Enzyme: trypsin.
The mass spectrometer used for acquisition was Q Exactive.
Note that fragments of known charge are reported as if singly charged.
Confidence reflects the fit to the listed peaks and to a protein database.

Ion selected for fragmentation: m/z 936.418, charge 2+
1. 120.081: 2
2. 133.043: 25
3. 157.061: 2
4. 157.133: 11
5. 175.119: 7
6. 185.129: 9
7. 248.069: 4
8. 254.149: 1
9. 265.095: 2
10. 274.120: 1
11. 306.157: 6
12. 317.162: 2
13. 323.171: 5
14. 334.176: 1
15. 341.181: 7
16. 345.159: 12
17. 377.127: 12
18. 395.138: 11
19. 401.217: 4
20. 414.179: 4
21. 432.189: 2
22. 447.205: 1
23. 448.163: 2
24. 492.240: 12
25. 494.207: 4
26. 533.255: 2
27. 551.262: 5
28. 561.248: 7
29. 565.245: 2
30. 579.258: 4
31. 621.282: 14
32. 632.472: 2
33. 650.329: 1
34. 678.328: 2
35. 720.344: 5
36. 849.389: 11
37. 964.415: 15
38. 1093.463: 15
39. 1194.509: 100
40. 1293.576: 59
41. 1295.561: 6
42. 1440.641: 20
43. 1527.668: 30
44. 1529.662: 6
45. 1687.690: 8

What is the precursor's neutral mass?
1870.821 Da, i.e. (m/z − 1.00728) × 2.

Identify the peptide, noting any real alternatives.
ALC[+57.0215]SFVTEDEVEWMR, very strong, 99%

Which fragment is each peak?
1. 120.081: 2 imm F
2. 133.043: 25 imm C(cam)
3. 157.061: 2 n/a
4. 157.133: 11 a2
5. 175.119: 7 y1
6. 185.129: 9 b2
7. 248.069: 4 int(C[+57.0215]S)
8. 254.149: 1 n/a
9. 265.095: 2 n/a
10. 274.120: 1 int(LC[+57.0215])
11. 306.157: 6 y2
12. 317.162: 2 a3
13. 323.171: 5 n/a
14. 334.176: 1 int(SFV)
15. 341.181: 7 n/a
16. 345.159: 12 b3
17. 377.127: 12 int(C[+57.0215]SF-H2O)
18. 395.138: 11 int(C[+57.0215]SF)
19. 401.217: 4 n/a
20. 414.179: 4 b4-H2O
21. 432.189: 2 b4
22. 447.205: 1 n/a
23. 448.163: 2 n/a
24. 492.240: 12 y3
25. 494.207: 4 int(C[+57.0215]SFV)
26. 533.255: 2 n/a
27. 551.262: 5 a5
28. 561.248: 7 b5-H2O
29. 565.245: 2 n/a
30. 579.258: 4 b5
31. 621.282: 14 y4
32. 632.472: 2 n/a
33. 650.329: 1 a6
34. 678.328: 2 b6
35. 720.344: 5 y5
36. 849.389: 11 y6
37. 964.415: 15 y7
38. 1093.463: 15 y8
39. 1194.509: 100 y9
40. 1293.576: 59 y10
41. 1295.561: 6 n/a
42. 1440.641: 20 y11
43. 1527.668: 30 y12
44. 1529.662: 6 n/a
45. 1687.690: 8 y13

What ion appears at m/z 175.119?
Ion y1 is the peak at m/z 175.119: the last residue (R), charge 1+.

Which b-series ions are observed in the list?
b2, b3, b4, b5 and b6.